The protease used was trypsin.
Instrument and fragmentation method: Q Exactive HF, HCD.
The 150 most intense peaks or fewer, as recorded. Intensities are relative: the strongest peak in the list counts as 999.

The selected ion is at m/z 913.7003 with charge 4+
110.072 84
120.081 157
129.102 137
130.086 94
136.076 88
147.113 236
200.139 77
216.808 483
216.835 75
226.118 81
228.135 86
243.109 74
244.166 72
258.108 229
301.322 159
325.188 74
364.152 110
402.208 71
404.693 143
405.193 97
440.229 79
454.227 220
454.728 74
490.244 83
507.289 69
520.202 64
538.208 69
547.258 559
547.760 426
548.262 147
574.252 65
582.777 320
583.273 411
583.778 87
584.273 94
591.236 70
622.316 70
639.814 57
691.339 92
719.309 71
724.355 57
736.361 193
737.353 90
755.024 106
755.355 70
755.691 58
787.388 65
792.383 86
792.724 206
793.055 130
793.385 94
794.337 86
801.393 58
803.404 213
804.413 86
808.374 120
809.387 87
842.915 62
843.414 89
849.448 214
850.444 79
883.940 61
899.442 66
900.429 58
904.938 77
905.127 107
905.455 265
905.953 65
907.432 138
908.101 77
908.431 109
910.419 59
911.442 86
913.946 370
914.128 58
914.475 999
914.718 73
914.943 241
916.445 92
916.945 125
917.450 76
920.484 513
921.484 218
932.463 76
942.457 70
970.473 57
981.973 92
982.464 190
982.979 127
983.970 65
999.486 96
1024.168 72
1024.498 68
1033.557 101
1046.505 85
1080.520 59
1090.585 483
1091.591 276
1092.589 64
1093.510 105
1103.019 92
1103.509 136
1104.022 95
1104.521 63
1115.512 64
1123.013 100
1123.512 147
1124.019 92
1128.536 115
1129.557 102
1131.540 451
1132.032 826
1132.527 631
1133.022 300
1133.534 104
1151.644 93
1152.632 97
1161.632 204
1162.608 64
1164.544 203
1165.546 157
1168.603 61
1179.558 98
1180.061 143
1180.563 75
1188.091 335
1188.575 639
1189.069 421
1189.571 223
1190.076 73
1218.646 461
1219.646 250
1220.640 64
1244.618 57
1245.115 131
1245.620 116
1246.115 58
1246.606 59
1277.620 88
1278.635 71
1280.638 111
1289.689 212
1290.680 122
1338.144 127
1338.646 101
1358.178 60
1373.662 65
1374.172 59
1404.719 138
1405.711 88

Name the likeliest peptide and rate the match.
NLM[Oxidation]HAPQVADAILGNQMFTHYDRAHIAQLCEK, 85%; else NLMH[Oxidation]APQVADAILGNQMFTHYDRAHIAQLCEK, 15%

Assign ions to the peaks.
y1 = 147.113; y6 = 691.339; y10 = 1168.603; y13++ = 792.383; y14++ = 842.915; y15++ = 916.445; y16++ = 981.973; y18++ = 1103.019; y19++ = 1131.540; y20++ = 1188.091; y21++ = 1244.618; b2 = 228.135; b5 = 583.273; b7 = 808.374; b7++ = 404.693; b8 = 907.432; b8++ = 454.227; b10 = 1093.510; b10++ = 547.258; b11 = 1164.544; b11++ = 582.777; b12 = 1277.620; b20++ = 1103.509; y1-H2O = 129.102; y1-NH3 = 130.086; y7-NH3 = 787.388; y19-NH3++ = 1123.013; y20-NH3++ = 1179.558; b11-NH3++ = 574.252; b13-NH3 = 1373.662; a2 = 200.139; int(ADA) = 258.108; int(PQV) = 325.188; immonium H = 110.072; immonium F = 120.081; immonium Y = 136.076; b7++ 13C = 405.193; b8++ 13C = 454.728; b10++ 13C = 547.760; b10++ 13C2 = 548.262; b5 13C = 584.273; y14++ 13C = 843.414; b8 13C = 908.431; y15++ 13C = 916.945; y15++ 13C2 = 917.450; y19-NH3++ 13C = 1123.512; y19-NH3++ 13C2 = 1124.019; y19++ 13C = 1132.032; y19++ 13C2 = 1132.527; y19++ 13C3 = 1133.022; b11 13C = 1165.546; y20-NH3++ 13C = 1180.061; y20-NH3++ 13C2 = 1180.563; y21++ 13C = 1245.115; y21++ 13C2 = 1245.620; y21++ 13C3 = 1246.115

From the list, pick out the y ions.
y1, y6, y10, y13, y14, y15, y16, y18, y19, y20 and y21.